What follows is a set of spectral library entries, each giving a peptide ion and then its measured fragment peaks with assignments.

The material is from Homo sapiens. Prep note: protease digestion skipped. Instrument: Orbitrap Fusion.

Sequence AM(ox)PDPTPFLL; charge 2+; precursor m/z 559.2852
86.097 679 imm(L/I)
87.044 73
89.060 55
120.081 56 imm(F)
132.102 115 y1
138.055 258
171.113 55
199.181 49
202.054 91
213.088 72 int(PD)
217.119 51
219.081 188 b2
245.129 105 int(PF)
245.187 151 y2
261.111 94
262.141 164
302.118 49
309.132 102
309.169 49
342.204 78
358.214 59 int(PFL)
393.178 129
411.189 146 int(PDPT)
431.160 70 b4
433.261 149
489.308 231 y4
611.250 160 b6-H2O
629.261 306 b6
643.312 78
655.308 48 int(PDPTPF)
708.304 61 b7-H2O
726.315 88 b7
756.396 97
768.393 68
775.400 79
855.464 278
873.381 999 b8
899.488 133 y8
986.470 807 b9
1099.552 106
P(correct): 99%

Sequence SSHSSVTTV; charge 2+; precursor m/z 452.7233
84.081 138
86.096 130
90.055 105
110.071 405 imm(H)
118.086 470 y1
129.102 211
155.081 102
173.128 245
173.485 219
201.123 165 y2-H2O
219.134 519 y2
225.098 183 int(SH)
276.109 117
281.133 125
294.120 122 b3-H2O
312.130 155 b3
376.174 134
394.184 187 b8²⁺
399.162 135 b4
412.257 126
421.705 128
443.719 219 parent-H2O²⁺
450.175 102
468.184 137 b5-H2O
510.310 205
567.252 333 b6-H2O
585.262 184 b6
607.364 170
668.301 457 b7-H2O
686.311 649 b7
703.363 243
704.419 595
751.336 156
769.348 863 b8-H2O
787.358 622 b8
825.512 190
868.416 999
885.503 734
903.508 352
904.436 940 parent
P(correct): 99%

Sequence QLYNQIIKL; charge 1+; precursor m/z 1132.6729
173.480 133
196.144 52
197.128 61
214.155 77 a2
224.139 33
226.082 23
242.150 65 b2
243.109 66 int(NQ)
260.197 27 y2
278.113 80 int(YN)
356.193 35 int(NQI)
388.187 31
389.146 39
405.215 43 b3
406.172 48 int(YNQ)
457.207 51
474.233 27
502.230 58 b4-NH3
519.256 90 b4
536.284 27
613.263 55
615.312 23
629.307 34 b5-H2O
630.289 207 b5-NH3
647.316 72 b5
698.350 41
715.377 46
726.350 32
732.402 28 a6
742.388 48 b6-H2O
743.373 151 b6-NH3
760.397 74 b6
855.473 23 b7-H2O
856.458 32 b7-NH3
873.480 33 b7
891.540 23 y7
951.636 999
1018.546 37
1114.664 83 parent-H2O
1115.644 286 parent-NH3
P(correct): 99%

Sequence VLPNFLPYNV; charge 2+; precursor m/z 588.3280
86.095 101 imm(L/I)
87.055 60 imm(N)
118.086 81 y1
136.075 118 imm(Y)
185.165 211 a2
198.076 59
212.103 367 int(PN)
213.160 107 b2
215.102 68 y2-NH3
233.129 142 int(PY-CO)
261.124 93 int(PY)
314.151 40
359.172 569 int(PNF)
375.167 168 int(PYN)
376.151 93
427.234 48
444.261 101
455.228 54
458.239 68
463.251 209
472.256 406 int(LPNF)
475.220 85 y4-NH3
488.251 47 int(LPYN)
492.245 959 y4
543.330 46 a5
554.296 54 b5-NH3
569.310 115 int(PNFLP)
570.253 44
571.325 383 b5
605.331 350 y5
656.413 60 a6
684.409 999 b6
732.372 78 int(PNFLPY)
846.414 50
847.400 92
944.526 173 b8
963.493 406 y8
1058.568 83 b9
1059.556 196 y9-NH3
1157.630 58
P(correct): 99%

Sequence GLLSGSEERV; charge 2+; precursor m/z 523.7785
84.044 21 imm(E-H2O)
84.081 68
86.096 265 imm(L/I)
120.081 65
129.102 53
132.102 16
143.118 92 a2
171.113 53 b2
173.128 37 int(LS-CO)
201.123 33 int(LS)
216.098 18
221.128 16
274.189 16 y2
284.197 44 b3
304.161 15
351.206 22
371.229 33 b4
403.230 22 y3
577.258 18
584.353 19
587.389 19
619.305 50 y5
664.292 55
676.327 240 y6
683.421 170
745.346 18 y7-H2O
763.359 495 y7
777.373 15
798.447 88
828.457 24
831.458 60
846.468 30
858.432 26 y8-H2O
876.443 276 y8
914.445 15
918.424 15
929.475 30 b9
1002.484 86
1028.543 126
1046.551 999 parent
P(correct): 99%